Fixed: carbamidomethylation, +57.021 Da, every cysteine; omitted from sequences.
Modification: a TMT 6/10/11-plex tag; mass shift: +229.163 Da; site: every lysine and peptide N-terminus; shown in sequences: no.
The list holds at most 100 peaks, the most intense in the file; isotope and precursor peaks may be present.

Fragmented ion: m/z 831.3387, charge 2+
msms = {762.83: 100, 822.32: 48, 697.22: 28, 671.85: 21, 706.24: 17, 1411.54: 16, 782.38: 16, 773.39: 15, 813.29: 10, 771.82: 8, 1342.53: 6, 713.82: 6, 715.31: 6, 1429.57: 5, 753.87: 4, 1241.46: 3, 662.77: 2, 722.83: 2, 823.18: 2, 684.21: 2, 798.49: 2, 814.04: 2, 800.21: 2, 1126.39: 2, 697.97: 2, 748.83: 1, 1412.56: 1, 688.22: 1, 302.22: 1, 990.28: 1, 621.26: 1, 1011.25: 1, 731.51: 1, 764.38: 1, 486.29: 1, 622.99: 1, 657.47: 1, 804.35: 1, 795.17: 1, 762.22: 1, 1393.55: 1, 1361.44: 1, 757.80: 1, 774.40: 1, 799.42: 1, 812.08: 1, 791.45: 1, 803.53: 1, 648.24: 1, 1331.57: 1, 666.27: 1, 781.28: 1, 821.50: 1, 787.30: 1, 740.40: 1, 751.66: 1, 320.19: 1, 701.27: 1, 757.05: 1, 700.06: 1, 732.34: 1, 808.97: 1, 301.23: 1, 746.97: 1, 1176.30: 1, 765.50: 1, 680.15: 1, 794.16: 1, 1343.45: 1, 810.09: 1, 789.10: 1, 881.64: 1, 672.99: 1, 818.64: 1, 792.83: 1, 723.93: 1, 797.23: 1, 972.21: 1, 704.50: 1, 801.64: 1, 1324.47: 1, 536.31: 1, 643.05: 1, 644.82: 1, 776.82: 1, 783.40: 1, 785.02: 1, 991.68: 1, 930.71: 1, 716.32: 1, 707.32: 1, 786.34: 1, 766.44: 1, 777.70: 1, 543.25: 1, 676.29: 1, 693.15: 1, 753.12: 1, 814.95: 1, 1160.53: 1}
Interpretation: AGGAGEGS[Phospho]DDDTSLT 90%
Mods: phosphorylation on S8; Molecular formula: C59[13C]4H102N16[15N]O33P; Theoretical neutral mass: 1660.6668 Da; Precursor error: -2.4 ppm; Intensity explained: 26%; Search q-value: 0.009; Protein match: StAR-related lipid transfer domain containing 10 (Stard10, Q5BJN1); Protein's organism: Rattus norvegicus; Measured neutral mass: 1660.663 Da; Residues the ladder does not order: A1-D11, L14-T15
Fragment assignments:
1241.46	b11+
1342.53	b12+ +T
1429.57	b13+ +S
798.49	b8-H3PO4+
1411.54	b13-H2O+
782.38	precursor-H3PO4++
822.32	precursor-H2O++
799.42	b8-H3PO4+ isotope
1412.56	b13-H2O+ isotope

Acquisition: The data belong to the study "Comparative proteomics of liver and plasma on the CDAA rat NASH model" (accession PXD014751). Sample from Rattus norvegicus. Conditions of this sample: strain: Han Wistar (RjHan:WI); time: 12 weeks on diet; diet: CDAA and CSAA animals mixed in one TMT plex. Digestion: trypsin. The measurements used Orbitrap Fusion Lumos as the mass spectrometer and CID for fragmentation. Fragments were measured at unit resolution, so match them within 0.5 m/z.